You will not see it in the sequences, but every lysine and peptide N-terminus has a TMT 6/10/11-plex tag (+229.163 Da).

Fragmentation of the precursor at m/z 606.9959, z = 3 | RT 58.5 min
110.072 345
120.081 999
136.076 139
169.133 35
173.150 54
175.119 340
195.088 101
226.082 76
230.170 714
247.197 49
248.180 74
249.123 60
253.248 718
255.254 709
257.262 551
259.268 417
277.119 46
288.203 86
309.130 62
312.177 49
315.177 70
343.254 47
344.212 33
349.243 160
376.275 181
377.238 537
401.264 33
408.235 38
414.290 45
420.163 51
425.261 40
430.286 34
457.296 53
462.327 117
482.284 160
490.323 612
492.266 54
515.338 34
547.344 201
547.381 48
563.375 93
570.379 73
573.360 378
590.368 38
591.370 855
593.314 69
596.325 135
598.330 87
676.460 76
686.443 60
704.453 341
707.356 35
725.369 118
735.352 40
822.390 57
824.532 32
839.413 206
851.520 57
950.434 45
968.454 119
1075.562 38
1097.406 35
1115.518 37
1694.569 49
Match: FLTLFENENGHIR
Confidence in the match: 0.99
PTMs: only the fixed ones; Molecular formula: C80[13C]4H128N21[15N]O23; Theoretical neutral mass: 1817.9627 Da; Precursor error: +1.7 ppm; Matched intensity: 62%; Measured neutral mass: 1817.966 Da
What each peak is:
120.081 → imm F
591.370 → b3
230.170 → tag ion
490.323 → b2
377.238 → b1
573.360 → b3-H2O
110.072 → imm H
704.453 → b4
175.119 → y1
839.413 → y7
482.284 → y4
349.243 → a1
596.325 → y5
968.454 → y8
725.369 → y6
462.327 → a2
195.088 → internal GH
563.375 → a3
288.203 → y2
676.460 → a4
309.130 → internal NGH
686.443 → b4-H2O
249.123 → internal FE-CO
822.390 → y7-NH3
851.520 → b5
277.119 → internal FE
425.261 → y3
408.235 → y3-NH3
1115.518 → y9
707.356 → y6-H2O

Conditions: Organism of origin: Lathyrus oleraceus subsp. oleraceus. Sample details: material: seed protein isolate. Proteins were digested with trypsin. MS used: Q Exactive.